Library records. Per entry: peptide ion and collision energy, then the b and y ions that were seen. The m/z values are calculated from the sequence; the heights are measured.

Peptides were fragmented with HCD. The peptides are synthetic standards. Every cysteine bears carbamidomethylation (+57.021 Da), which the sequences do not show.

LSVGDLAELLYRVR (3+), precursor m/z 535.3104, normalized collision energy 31
- 745.9199 / 9999 [y13++]
- 702.4039 / 9501 [y12++]
- 652.8697 / 9101 [y11++]
- 566.8455 / 1899 [y9++]
- 201.1234 / 1700 [b2]
- 624.3589 / 1400 [y10++]
- 510.3035 / 700 [y8++]
- 175.1190 / 300 [y1]
- 410.2636 / 200 [y6++]
- 474.7849 / 100 [y7++]

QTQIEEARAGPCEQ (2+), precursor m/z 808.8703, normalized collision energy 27
- 800.3785 / 9999 [b7]
- 1146.4844 / 8700 [y10]
- 1017.4418 / 4699 [y9]
- 1259.5685 / 4599 [y11]
- 888.3992 / 4099 [y8]
- 533.2025 / 3701 [y4]
- 817.3621 / 3200 [y7]
- 358.1721 / 2900 [b3]
- 230.1135 / 2500 [b2]
- 1387.6271 / 2500 [y12]
- 590.2239 / 2199 [y5]
- 147.0764 / 1700 [y1]
- 661.2610 / 1600 [y6]
- 1084.5382 / 1500 [b10]
- 471.2562 / 1300 [b4]
- 956.4796 / 1300 [b8]
- 1027.5167 / 900 [b9]
- 276.1190 / 800 [y2]
- 735.8357 / 800 [b13++]
- 694.3171 / 600 [y12++]
- 600.2988 / 500 [b5]
- 436.1497 / 400 [y3]
- 1341.6216 / 400 [b12]
- 1470.6642 / 400 [b13]
- 1488.6747 / 400 [y13]
- 671.3145 / 300 [b12++]
- 729.3414 / 300 [b6]
- 630.2879 / 200 [y11++]
- 744.8410 / 200 [y13++]

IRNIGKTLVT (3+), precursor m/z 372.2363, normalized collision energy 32
- 120.0655 / 9999 [y1]
- 682.4359 / 5800 [b6]
- 384.2354 / 3200 [b3]
- 554.3409 / 2900 [b5]
- 392.2454 / 2500 [b7++]
- 448.7874 / 1400 [b8++]
- 497.3195 / 1300 [b4]
- 270.1924 / 1100 [b2]
- 783.4835 / 800 [b7]
- 498.3217 / 400 [b9++]
- 341.7216 / 300 [b6++]
- 366.2367 / 300 [y7++]
- 896.5676 / 300 [b8]
- 219.1339 / 200 [y2]
- 433.2657 / 200 [y4]
- 618.3821 / 100 [y6]

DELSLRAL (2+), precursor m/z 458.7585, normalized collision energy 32
- 559.3562 / 9999 [y5]
- 672.4403 / 7597 [y6]
- 245.0768 / 4899 [b2]
- 472.3242 / 1899 [y4]
- 359.2401 / 900 [y3]
- 132.1019 / 300 [y1]
- 203.1390 / 200 [y2]
- 358.1609 / 200 [b3]
- 714.3781 / 200 [b6]

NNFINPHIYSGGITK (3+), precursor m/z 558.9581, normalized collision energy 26
- 723.8906 / 9999 [y13++]
- 536.7929 / 8500 [y10++]
- 650.3564 / 8398 [y12++]
- 593.8144 / 6899 [y11++]
- 488.2665 / 6298 [y9++]
- 229.0931 / 4799 [b2]
- 725.3828 / 3701 [y7]
- 376.1616 / 2400 [b3]
- 1072.5786 / 1899 [y10]
- 780.9121 / 1500 [y14++]
- 838.4669 / 1500 [y8]
- 562.3195 / 800 [y6]
- 147.1128 / 600 [y1]
- 248.1605 / 600 [y2]
- 975.5258 / 400 [y9]
- 1186.6215 / 300 [y11]
- 475.2875 / 200 [y5]
- 764.8808 / 200 [b14++]